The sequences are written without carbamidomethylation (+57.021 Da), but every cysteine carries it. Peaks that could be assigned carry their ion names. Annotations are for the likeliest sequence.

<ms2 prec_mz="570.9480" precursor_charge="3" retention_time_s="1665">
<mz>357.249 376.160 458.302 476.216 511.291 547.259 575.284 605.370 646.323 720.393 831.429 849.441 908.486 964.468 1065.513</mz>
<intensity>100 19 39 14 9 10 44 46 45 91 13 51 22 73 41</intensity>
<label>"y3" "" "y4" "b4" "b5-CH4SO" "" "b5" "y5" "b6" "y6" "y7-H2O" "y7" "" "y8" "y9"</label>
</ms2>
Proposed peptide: AKM[+15.9949]EVATDEDFTPIK
Confidence: 99%
Alternatives: none
Elemental formula: C74H119N17O27S; Calculated mass: 1709.8182 Da; Matched intensity: 92%; Backbone bonds with an ion: 9 of 14; Observed mass: 1709.822 Da; Order not fixed by the main ion series: A1-E4, P13-K15

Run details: The sample was prepared from Arabidopsis thaliana. Sample conditions: strain: Col-0; time: 2.5 weeks growth; medium: soil, 16 hour photoperiod. Digest: trypsin. Mass spectrometer used: Q Exactive.